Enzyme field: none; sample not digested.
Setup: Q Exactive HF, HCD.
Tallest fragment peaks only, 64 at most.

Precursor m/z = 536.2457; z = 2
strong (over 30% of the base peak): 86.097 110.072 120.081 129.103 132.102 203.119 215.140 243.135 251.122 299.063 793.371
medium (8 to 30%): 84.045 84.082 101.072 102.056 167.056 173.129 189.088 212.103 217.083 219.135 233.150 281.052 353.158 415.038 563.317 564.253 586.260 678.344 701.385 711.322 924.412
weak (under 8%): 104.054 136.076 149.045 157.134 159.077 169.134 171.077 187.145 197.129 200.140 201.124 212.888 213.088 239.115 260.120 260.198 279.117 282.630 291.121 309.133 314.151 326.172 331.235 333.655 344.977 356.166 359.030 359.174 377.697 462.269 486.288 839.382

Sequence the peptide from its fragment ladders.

Precursor m/z = 536.2457, charge = 2+, neutral mass = 1070.477 Da.

y ions, from the C-terminus, starting at water plus a proton (19.018):
y1 132.102: +113.084 = L/I
y2 219.135: +87.033 = S
y4 462.269: +243.134 = a gap that fits D + K, or R + S (order open)
y5 563.317: +101.048 = T
y6 678.344: +115.027 = D
y7 793.371: +115.027 = D
y8 924.412: +131.041 = M
Last y -> MH+ (whole peptide): 147.07 = F

These singly charged ions give only part of the sequence: FMDDT<gap 243.134>SL. L is written for L/I.

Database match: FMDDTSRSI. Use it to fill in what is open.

SR accounts for the 243.134 gap (calc. 243.133).
The peptide's calculated mass is 1070.470 Da.

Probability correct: 0.99
Marked peaks: 132.102 y1+ | 219.135 y2+ | 462.269 y4+ | 563.317 y5+ | 678.344 y6+ | 793.371 y7+ | 924.412 y8+ | 279.117 b2+ | 201.124 y2-H2O+ | 251.122 a2+ | 86.097 Imm-L/I | 104.054 Imm-M | 120.081 Imm-F